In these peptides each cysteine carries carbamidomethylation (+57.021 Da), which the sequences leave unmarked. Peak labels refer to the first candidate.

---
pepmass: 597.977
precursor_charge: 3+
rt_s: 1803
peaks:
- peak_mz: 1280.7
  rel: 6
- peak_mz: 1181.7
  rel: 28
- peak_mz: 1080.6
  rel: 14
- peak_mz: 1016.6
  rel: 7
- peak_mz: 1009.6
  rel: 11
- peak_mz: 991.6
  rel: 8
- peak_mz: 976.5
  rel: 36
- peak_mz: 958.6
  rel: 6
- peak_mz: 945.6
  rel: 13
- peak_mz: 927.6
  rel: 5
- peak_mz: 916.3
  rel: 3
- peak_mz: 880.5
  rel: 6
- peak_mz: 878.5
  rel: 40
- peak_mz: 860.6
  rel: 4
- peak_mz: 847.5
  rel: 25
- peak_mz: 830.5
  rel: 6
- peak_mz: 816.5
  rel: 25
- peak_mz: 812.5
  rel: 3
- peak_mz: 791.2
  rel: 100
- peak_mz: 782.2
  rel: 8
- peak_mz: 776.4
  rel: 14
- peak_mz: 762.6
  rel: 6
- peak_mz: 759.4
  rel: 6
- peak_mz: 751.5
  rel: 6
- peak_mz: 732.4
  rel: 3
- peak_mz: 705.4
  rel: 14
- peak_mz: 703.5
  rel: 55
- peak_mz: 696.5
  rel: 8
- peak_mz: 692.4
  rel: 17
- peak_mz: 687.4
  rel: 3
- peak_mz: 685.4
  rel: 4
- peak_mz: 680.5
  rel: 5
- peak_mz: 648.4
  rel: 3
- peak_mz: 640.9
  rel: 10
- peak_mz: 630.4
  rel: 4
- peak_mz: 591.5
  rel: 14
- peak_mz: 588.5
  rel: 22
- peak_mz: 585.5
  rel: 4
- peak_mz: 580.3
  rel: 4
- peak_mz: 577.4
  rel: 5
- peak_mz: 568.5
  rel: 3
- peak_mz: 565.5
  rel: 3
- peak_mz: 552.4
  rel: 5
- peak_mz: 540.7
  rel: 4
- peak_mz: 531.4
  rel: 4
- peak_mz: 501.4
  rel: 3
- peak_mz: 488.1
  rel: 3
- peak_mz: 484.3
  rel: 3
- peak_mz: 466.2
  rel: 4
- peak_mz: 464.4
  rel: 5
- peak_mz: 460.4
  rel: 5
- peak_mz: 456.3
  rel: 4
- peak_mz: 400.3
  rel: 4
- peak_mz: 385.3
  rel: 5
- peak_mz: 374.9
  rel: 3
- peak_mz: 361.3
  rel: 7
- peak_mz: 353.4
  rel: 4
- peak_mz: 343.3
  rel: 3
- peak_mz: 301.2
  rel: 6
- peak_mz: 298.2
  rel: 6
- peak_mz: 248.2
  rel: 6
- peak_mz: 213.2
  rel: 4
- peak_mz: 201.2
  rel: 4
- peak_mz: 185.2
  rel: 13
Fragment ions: 248.2 = y2; 361.3 = y3; 460.4 = y4; 531.4 = y5; 588.5 = y6; 703.5 = y7; 816.5 = y8; 945.6 = y9; 1016.6 = y10; 732.4 = y14(2+); 705.4 = b6; 353.4 = b6(2+); 776.4 = b7; 847.5 = b8; 976.5 = b9; 343.3 = y3-H2O; 685.4 = y7-H2O; 927.6 = y9-H2O; 687.4 = b6-H2O; 759.4 = b7-NH3; 830.5 = b8-NH3; 301.2 = a3
Match: AKEFNDAAEIDGAVLTK
Confidence in the match: secure, 99%
Modified residues: none | Formula: C78H126N20O28 | Monoisotopic mass: 1790.9050 Da | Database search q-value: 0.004 | Residues the ladder does not order: A1-E3, F4-D6, T16-K17

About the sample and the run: Recorded for this sample: run type: fraction series; organism: Candidatus Nanohaloarchaeum antarcticus with Halorubrum lacusprofundi (enrichment co-culture); material: cells (whole cell protein extract); extract: SDS-PAGE gel slice, in-gel trypsin digest; fraction: gel slice 52-95 kDa. The enzyme used for digestion was trypsin. Mass spectrometer: Orbitrap Fusion Lumos. Fragments were measured at unit resolution, so match them within 0.5 m/z.